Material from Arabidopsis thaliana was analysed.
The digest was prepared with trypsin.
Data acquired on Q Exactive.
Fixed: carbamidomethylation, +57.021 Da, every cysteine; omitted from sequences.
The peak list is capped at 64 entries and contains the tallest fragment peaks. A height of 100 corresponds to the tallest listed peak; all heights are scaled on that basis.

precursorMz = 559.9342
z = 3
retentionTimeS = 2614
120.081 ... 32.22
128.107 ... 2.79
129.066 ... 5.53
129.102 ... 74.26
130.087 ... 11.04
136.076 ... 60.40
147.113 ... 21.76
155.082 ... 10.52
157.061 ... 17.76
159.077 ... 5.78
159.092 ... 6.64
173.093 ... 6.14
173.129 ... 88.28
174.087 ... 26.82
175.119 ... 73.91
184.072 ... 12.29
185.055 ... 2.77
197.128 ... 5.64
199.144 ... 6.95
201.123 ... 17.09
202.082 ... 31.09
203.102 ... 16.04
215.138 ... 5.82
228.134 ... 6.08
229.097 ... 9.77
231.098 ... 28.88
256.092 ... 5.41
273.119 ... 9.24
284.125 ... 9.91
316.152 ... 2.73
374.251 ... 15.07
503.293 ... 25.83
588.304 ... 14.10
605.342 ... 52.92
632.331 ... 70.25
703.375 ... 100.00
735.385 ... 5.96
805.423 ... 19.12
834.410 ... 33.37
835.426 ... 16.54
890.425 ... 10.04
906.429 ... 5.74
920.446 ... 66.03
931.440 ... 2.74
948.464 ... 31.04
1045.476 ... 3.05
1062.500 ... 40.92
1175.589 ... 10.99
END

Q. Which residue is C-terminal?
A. The residue is arginine (R).

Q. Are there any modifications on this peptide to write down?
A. No modification to report.

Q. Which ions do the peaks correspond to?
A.
| m/z | ion |
|---|---|
| 175.119 | y1 |
| 374.251 | y3 |
| 503.293 | y4 |
| 632.331 | y5 |
| 703.375 | y6 |
| 834.410 | y7 |
| 948.464 | y8 |
| 1062.500 | y9 |
| 1175.589 | y10 |
| 588.304 | y10++ |
| 202.082 | b2 |
| 273.119 | b3 |
| 931.440 | y8-NH3 |
| 1045.476 | y9-NH3 |
| 184.072 | b2-H2O |
| 185.055 | b2-NH3 |
| 256.092 | b3-NH3 |
| 174.087 | a2 |
| 155.082 | int. AT-H2O |
| 159.077 | int. SA |
| 173.093 | int. AT |
| 203.102 | int. TE-CO |
| 228.134 | int. LN |
| 231.098 | int. TE |

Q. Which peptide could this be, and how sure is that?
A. {"NSATELNNMAEEAKR": 0.99}